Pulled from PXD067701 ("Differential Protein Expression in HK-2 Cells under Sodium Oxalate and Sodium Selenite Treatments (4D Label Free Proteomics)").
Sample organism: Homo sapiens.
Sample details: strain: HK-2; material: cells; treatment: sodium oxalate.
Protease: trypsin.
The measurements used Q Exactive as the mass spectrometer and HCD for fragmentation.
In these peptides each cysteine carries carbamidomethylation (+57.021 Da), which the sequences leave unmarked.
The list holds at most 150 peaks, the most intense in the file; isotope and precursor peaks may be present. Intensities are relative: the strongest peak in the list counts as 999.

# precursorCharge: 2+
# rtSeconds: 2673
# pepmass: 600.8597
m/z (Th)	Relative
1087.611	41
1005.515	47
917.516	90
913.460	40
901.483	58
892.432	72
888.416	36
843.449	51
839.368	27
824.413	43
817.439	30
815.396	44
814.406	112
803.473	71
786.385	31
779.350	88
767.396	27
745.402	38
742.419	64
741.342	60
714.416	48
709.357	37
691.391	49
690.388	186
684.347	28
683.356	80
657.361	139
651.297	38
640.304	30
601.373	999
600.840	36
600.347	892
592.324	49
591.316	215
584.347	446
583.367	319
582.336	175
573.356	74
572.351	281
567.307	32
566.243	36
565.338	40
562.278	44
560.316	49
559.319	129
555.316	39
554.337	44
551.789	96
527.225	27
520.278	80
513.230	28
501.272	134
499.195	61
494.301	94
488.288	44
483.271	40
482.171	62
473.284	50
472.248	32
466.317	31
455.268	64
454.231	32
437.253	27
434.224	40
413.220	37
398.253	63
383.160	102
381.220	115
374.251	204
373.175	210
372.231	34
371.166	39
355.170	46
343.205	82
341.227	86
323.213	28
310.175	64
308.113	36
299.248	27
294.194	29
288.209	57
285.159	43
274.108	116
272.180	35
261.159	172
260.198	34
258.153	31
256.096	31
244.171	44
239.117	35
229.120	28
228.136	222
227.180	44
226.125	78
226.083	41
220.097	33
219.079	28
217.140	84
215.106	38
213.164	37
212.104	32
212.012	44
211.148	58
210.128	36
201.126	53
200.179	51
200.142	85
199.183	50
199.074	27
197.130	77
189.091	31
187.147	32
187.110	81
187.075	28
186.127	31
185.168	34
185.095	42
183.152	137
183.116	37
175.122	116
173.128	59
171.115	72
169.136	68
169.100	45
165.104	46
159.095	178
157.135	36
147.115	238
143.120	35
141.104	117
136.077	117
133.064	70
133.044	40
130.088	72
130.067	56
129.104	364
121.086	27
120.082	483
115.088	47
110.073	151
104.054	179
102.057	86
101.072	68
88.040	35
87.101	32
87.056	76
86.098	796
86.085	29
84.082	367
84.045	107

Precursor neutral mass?
From (m/z − 1.00728) × 2 we get 1199.705 Da.

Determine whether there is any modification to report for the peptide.
Negative.

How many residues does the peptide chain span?
13 amino acid residues.

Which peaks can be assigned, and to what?
y1 +K: 147.115
y6: 520.278
y7 +A: 591.316
y8 +V: 690.388
y9 +L: 803.473
y10 +N: 917.516
b2 +LG: 171.115
y1-H2O: 129.104
y1-NH3: 130.088
y2-H2O: 200.142
y2-NH3: 201.126
b4-NH3: 381.220
b5-NH3: 494.301
a2: 143.120
immonium K-NH3: 84.082
immonium L/I: 86.098
immonium N: 87.056
immonium L/I M+1: 87.101
y7 M+1: 592.324
y8 M+1: 691.391

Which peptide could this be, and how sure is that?
LGLNLVASGGTAK - firm, 99%

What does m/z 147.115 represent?
m/z 147.115 is assigned as y1, that is, the last residue (K), charge 1+.

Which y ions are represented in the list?
y1, y6, y7, y8, y9 and y10.

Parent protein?
Bifunctional purine biosynthesis protein ATIC (ATIC, P31939), residues 27 to 39.

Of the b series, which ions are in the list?
b2.